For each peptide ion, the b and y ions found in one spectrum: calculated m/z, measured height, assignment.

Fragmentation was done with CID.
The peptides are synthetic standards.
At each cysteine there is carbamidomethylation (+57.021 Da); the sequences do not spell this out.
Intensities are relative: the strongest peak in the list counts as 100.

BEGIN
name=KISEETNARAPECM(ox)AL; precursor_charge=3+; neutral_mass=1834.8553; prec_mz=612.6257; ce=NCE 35
m/z (Th)	rel. int.	Ion
203.139	3	y2+
350.174	2	y3+
510.205	4	y4+
515.270	52	b9++
550.788	16	b10++
663.836	16	b12++
736.300	5	y6+
743.851	16	b13++
807.338	4	y7+
817.369	69	b14++
852.888	100	b15++
854.387	25	y15++
END

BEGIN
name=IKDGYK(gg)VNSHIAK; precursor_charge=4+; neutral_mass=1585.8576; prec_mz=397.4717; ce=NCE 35
m/z (Th)	rel. int.	Ion
147.113	1	y1+
218.150	2	y2+
242.186	3	b2+
278.166	1	y5++
331.234	4	y3+
335.188	6	y6++
337.530	11	y8+++
357.213	4	b3+
373.865	2	b9+++
384.722	26	y7++
410.222	9	b6++
419.551	2	b10+++
449.233	41	y11+++
459.756	1	b7++
468.293	2	y4+
480.925	4	b12+++
491.932	100	y12+++
505.791	10	y8++
555.325	2	y5+
560.293	1	b9++
577.298	2	b5+
587.322	2	y9++
628.823	3	b10++
669.368	3	y6+
673.347	4	y11++
END

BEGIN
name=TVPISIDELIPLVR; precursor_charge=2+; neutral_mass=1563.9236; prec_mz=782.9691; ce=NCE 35
m/z (Th)	rel. int.	Ion
484.324	38	y4+
597.408	10	y5+
682.911	100	y12++
710.492	3	y6+
839.535	3	y7+
954.562	9	y8+
968.530	3	b9+
1067.646	3	y9+
1081.614	7	b10+
1154.678	8	y10+
1364.815	3	y12+
1390.819	1	b13+
END

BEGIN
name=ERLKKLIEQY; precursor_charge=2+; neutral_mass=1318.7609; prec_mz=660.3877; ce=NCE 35
m/z (Th)	rel. int.	Ion
286.151	6	b2+
310.140	9	y2+
328.216	1	b5++
384.758	1	b6++
399.235	3	b3+
439.182	9	y3+
441.300	7	b7++
461.274	7	y7++
505.821	29	b8++
517.816	1	y8++
527.330	26	b4+
552.266	20	y4+
569.851	100	b9++
595.866	60	y9++
655.425	8	b5+
768.509	19	b6+
793.445	12	y6+
881.593	53	b7+
921.540	3	y7+
1010.636	38	b8+
1034.625	6	y8+
1138.694	2	b9+
END

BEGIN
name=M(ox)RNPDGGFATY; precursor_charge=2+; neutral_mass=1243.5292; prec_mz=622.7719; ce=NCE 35
m/z (Th)	rel. int.	Ion
182.081	3	y1+
283.129	8	y2+
354.166	2	y3+
418.187	3	b3+
446.193	2	b8++
481.711	8	b9++
501.234	100	y4+
515.240	9	b4+
532.235	66	b10++
630.266	2	b5+
687.288	1	b6+
744.309	3	b7+
827.357	2	y8+
891.378	8	b8+
941.400	1	y9+
962.415	14	b9+
1063.463	2	b10+
END

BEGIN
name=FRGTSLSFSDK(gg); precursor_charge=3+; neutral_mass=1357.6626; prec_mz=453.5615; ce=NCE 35
m/z (Th)	rel. int.	Ion
232.111	10	y3++
261.156	46	y1+
275.143	2	b5++
304.177	3	b2+
305.645	66	y4++
331.685	59	b6++
349.161	92	y5++
361.198	29	b3+
375.201	43	b7++
376.183	77	y2+
405.703	12	y6++
462.246	6	b4+
463.215	100	y3+
492.251	38	b9++
528.254	2	y9++
549.278	41	b5+
606.304	2	y10++
610.283	67	y4+
662.362	67	b6+
697.315	66	y5+
749.394	37	b7+
896.462	4	b8+
897.431	3	y7+
END

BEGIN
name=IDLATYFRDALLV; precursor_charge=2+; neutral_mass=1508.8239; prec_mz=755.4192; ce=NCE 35
m/z (Th)	rel. int.	Ion
229.118	2	b2+
231.170	5	y2+
342.202	4	b3+
344.254	6	y3+
413.239	13	b4+
415.292	3	y4+
498.779	4	y8++
514.287	5	b5+
530.318	5	y5+
548.277	2	b9++
549.303	2	y9++
583.796	7	b10++
584.822	5	y10++
640.338	80	b11++
641.364	20	y11++
677.350	22	b6+
686.420	16	y6+
696.880	100	b12++
698.877	13	y12++
824.419	6	b7+
833.488	28	y7+
980.520	17	b8+
996.551	23	y8+
1095.547	3	b9+
1097.599	26	y9+
1166.584	34	b10+
1168.636	6	y10+
1279.668	38	b11+
1281.720	4	y11+
END

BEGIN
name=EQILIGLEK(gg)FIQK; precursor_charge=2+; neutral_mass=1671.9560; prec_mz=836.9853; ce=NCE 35
m/z (Th)	rel. int.	Ion
258.108	3	b2+
275.171	3	y2+
371.193	10	b3+
388.255	5	y3+
484.277	11	b4+
535.324	11	y4+
595.351	3	y9++
597.361	11	b5+
643.361	1	b10++
651.893	5	y10++
654.382	3	b6+
708.435	12	y11++
763.932	3	b12++
767.466	6	b7+
772.464	1	y12++
777.462	13	y5+
896.509	4	b8+
906.504	21	y6+
1019.588	9	y7+
1076.610	100	y8+
1138.647	4	b9+
1189.694	26	y9+
1285.715	5	b10+
1302.778	13	y10+
1398.799	5	b11+
1415.862	3	y11+
1526.858	4	b12+
END

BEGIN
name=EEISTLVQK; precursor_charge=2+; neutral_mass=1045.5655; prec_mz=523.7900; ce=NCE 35
m/z (Th)	rel. int.	Ion
259.092	12	b2+
275.171	21	y2+
294.689	1	y5++
372.177	5	b3+
374.240	35	y3+
394.747	37	y7++
459.209	4	b4+
487.324	55	y4+
588.372	44	y5+
673.340	1	b6+
675.404	100	y6+
772.409	2	b7+
788.488	24	y7+
900.467	2	b8+
END

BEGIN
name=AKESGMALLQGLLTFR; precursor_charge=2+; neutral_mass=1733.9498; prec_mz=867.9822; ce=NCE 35
m/z (Th)	rel. int.	Ion
322.187	6	y2+
329.182	8	b3+
416.214	4	b4+
423.235	26	y3+
473.235	4	b5+
536.319	31	y4+
543.784	2	b11++
604.276	18	b6+
631.868	3	y11++
649.403	11	y5+
656.868	7	b13++
660.379	2	y12++
675.313	23	b7+
703.895	2	y13++
706.425	86	y6+
707.392	31	b14++
768.416	4	y14++
788.397	50	b8+
832.464	15	y15++
834.483	87	y7+
901.481	45	b9+
947.567	100	y8+
1029.540	43	b10+
1060.651	70	y9+
1086.561	6	b11+
1131.688	67	y10+
1199.645	24	b12+
1262.729	17	y11+
1312.729	25	b13+
1319.750	24	y12+
1406.782	36	y13+
1413.777	8	b14+
1535.825	22	y14+
1560.845	7	b15+
END

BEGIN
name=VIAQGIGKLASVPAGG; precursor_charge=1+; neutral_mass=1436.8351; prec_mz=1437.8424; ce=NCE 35
m/z (Th)	rel. int.	Ion
469.277	1	b5+
582.361	6	b6+
767.477	4	b8+
856.489	5	y10+
880.561	15	b9+
951.599	16	b10+
969.573	2	y11+
1026.594	4	y12+
1038.631	7	b11+
1137.699	100	b12+
1225.690	6	y14+
1234.752	2	b13+
1305.789	6	b14+
1362.810	5	b15+
END

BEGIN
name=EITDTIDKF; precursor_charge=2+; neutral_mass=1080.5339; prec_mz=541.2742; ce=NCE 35
m/z (Th)	rel. int.	Ion
166.086	35	y1+
243.134	16	b2+
261.650	5	y4++
294.181	33	y2+
312.174	2	y5++
344.182	4	b3+
369.687	2	y6++
409.208	100	y3+
420.211	47	y7++
459.209	12	b4+
476.753	4	y8++
522.292	66	y4+
560.256	5	b5+
623.340	45	y5+
673.340	9	b6+
738.367	56	y6+
788.367	10	b7+
839.415	74	y7+
916.462	25	b8+
952.499	3	y8+
END

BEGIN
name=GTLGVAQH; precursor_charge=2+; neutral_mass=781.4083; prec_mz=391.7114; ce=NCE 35
m/z (Th)	rel. int.	Ion
156.077	3	y1+
159.076	11	b2+
272.160	8	b3+
284.135	8	y2+
312.677	100	y6++
329.182	16	b4+
355.172	76	y3+
363.201	5	y7++
428.250	45	b5+
454.241	26	y4+
499.287	8	b6+
511.262	92	y5+
624.346	34	y6+
627.346	3	b7+
END